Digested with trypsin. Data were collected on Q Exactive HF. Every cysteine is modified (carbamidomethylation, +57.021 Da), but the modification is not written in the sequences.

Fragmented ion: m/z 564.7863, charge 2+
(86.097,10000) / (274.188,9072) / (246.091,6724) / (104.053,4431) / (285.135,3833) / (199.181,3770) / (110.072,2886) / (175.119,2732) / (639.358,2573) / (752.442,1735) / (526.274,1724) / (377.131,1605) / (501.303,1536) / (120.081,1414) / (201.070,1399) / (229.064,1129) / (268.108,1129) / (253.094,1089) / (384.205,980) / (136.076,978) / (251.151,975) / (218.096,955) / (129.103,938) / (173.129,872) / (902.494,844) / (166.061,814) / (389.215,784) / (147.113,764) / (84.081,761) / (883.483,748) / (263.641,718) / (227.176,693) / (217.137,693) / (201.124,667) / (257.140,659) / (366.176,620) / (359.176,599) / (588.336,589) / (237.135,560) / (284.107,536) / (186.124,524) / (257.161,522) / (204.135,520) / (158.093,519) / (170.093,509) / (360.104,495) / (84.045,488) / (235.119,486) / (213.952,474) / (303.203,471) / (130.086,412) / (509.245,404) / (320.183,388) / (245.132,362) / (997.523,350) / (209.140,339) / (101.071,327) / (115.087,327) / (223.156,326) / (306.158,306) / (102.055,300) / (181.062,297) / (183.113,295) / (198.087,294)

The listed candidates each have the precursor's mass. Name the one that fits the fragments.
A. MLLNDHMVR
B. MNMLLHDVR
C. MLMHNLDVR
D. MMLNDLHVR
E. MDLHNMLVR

B, MNMLLHDVR. Matched b and y ions by option: 4 for A, 12 for B, 5 for C, 5 for D and 3 for E.

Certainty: 99%
Identified fragments: 86.097 imm L/I; 104.053 imm M; 110.072 imm H; 158.093 y1-NH3+; 175.119 y1+; 199.181 LL-CO internal; 217.137 ML-CO internal; 218.096 a2+; 223.156 LH-CO internal; 227.176 LL internal; 229.064 b2-NH3+; 245.132 ML internal; 246.091 b2+; 251.151 LH internal; 253.094 HD internal; 257.161 y2-NH3+; 263.641 y4++; 274.188 y2+; 320.183 y5++; 359.176 NML internal; 360.104 b3-NH3+; 366.176 LHD internal; 377.131 b3+; 389.215 y3+; 509.245 y4-NH3+; 526.274 y4+; 639.358 y5+; 752.442 y6+; 883.483 y7+; 997.523 y8+